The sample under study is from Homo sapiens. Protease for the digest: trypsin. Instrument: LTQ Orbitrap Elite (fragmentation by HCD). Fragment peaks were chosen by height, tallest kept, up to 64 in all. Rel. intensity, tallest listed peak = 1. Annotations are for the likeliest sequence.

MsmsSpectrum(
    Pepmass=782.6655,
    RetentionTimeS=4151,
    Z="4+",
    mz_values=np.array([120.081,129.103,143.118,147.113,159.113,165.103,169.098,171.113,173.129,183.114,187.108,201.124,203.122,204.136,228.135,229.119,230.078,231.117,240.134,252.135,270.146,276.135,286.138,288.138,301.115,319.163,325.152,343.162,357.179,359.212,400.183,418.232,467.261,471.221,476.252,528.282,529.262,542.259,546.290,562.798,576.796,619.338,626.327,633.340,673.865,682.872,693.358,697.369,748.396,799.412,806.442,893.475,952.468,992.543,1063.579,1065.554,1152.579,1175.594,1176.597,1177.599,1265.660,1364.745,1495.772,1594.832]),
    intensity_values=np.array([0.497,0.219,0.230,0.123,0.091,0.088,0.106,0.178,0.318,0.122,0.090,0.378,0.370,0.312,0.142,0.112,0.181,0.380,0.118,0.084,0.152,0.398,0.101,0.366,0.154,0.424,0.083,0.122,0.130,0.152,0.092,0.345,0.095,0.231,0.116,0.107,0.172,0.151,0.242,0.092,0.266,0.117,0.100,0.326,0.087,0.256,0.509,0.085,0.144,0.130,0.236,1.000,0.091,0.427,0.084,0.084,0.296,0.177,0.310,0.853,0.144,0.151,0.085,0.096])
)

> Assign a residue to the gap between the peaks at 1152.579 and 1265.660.
With a residue mass of 113.084, leucine or isoleucine (L/I) matches the gap of 113.081.

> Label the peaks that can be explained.
| m/z | ion |
|---|---|
| 120.081 | Imm-F |
| 129.103 | y1-H2O |
| 143.118 | VA-CO internal |
| 147.113 | y1 |
| 171.113 | VA internal |
| 173.129 | a2 |
| 183.114 | b2-H2O |
| 187.108 | y2-NH3 |
| 201.124 | b2 |
| 203.122 | VM-CO internal |
| 204.136 | y2 |
| 228.135 | VQ internal |
| 229.119 | LD internal |
| 230.078 | DN internal |
| 231.117 | VM internal |
| 270.146 | b3-H2O |
| 276.135 | QF internal |
| 286.138 | GLD internal |
| 301.115 | DNA internal |
| 319.163 | y3 |
| 343.162 | LDN internal |
| 357.179 | AGLD internal |
| 400.183 | GLDN internal |
| 418.232 | y4 |
| 467.261 | PGAQI internal |
| 476.252 | SLFQ internal |
| 528.282 | y5-H2O |
| 529.262 | y5-NH3 |
| 546.290 | y5 |
| 576.796 | b11^2 |
| 633.340 | b12^2 |
| 673.865 | b13-H2O^2 |
| 682.872 | b13^2 |
| 693.358 | y6 |
| 748.396 | b14^2 |
| 799.412 | b7 |
| 806.442 | y7 |
| 893.475 | y8 |
| 992.543 | y9 |
| 1063.579 | y10 |
| 1152.579 | b11 |
| 1265.660 | b12 |
| 1364.745 | b13 |
| 1495.772 | b14 |
| 1594.832 | b15 |

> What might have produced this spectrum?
{"ISSVQFHPGAQIVMVAGLDNAVSLFQVDGK": 0.99}

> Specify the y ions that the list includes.
y1, y2, y3, y4, y5, y6, y7, y8, y9 and y10.

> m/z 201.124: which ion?
What appears at m/z 201.124 is b2, namely the first 2 residues (IS), charge 1+.